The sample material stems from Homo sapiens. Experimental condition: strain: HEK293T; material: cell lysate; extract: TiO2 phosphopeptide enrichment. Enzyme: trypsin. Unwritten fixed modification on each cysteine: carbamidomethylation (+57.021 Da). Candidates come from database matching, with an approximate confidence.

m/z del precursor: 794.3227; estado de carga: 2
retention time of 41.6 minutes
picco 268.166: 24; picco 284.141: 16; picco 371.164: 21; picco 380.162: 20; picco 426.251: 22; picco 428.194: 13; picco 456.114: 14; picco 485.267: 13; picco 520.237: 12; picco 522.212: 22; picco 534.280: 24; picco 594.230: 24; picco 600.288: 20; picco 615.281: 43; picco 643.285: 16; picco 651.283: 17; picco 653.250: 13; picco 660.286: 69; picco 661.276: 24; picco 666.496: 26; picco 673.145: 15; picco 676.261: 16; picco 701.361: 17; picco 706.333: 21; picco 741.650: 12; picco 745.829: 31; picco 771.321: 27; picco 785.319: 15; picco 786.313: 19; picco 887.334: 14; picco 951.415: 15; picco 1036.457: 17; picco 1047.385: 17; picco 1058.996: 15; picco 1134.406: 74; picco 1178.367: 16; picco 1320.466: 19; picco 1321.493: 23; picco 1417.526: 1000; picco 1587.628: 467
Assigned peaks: 534.280: y4+; 887.334: y7+; 1134.406: y9+; 1320.466: y10+; 1417.526: y11+; 268.166: b3+; 660.286: y11-H3PO4++; 785.319: parent-H2O++; 1587.628: parent+; 284.141: int. PW
Putative peptide: GLPWSCS[Phospho]ADEVMR
Match probability: 0.85
Chemical formula: C63H99N18O24PS2; Mass error: +3.1 ppm; Cleavages seen: 5 of 12; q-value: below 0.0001; Protein: Heterogeneous nuclear ribonucleoprotein H2 (HNRNPH2, P55795); Location: 17-29; Taxon: Homo sapiens; Precursor neutral mass: 1586.631 Da; Stretches of unproven order: G1-L2, S5-C6, S7-D9, E10-R13